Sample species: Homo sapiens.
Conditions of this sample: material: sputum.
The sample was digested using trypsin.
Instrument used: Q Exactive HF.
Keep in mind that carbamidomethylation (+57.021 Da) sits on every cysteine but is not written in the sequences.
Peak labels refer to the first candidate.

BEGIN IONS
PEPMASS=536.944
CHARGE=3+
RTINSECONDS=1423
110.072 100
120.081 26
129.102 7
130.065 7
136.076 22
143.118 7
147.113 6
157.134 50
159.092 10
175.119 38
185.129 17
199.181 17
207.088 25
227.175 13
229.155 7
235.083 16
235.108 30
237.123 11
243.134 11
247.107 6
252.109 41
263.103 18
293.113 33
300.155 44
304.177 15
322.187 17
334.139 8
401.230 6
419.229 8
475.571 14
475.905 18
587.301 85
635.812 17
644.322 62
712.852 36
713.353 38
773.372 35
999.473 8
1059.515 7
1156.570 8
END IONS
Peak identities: imm(H) (110.072) | y8 2+ (587.301) | y9 2+ (644.322) | a2 (157.134) | internal HN (252.109) | y10 2+ isotope (713.353) | y1 (175.119) | y10 2+ (712.852) | y5 (773.372) | imm(F) (120.081) | y10 3+ isotope (475.905) | y9-NH3 2+ (635.812) | b3 (322.187) | b2 (185.129) | b3-H2O (304.177) | y10 3+ (475.571) | imm(W) (159.092) | y8-NH3 (1156.570) | y7-NH3 (1059.515) | internal PFR (401.230)
Leading candidate: AIHNPFRPWWER
How sure: 0.90
Not ruled out: none close
Modifications: none; Formula: C77H105N23O16; Monoisotopic mass: 1607.8110 Da; Explained intensity: 68%; Bonds covered: 5 of 11; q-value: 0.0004; Neutral mass: 1607.810 Da; Specificity: one end was not made by the enzyme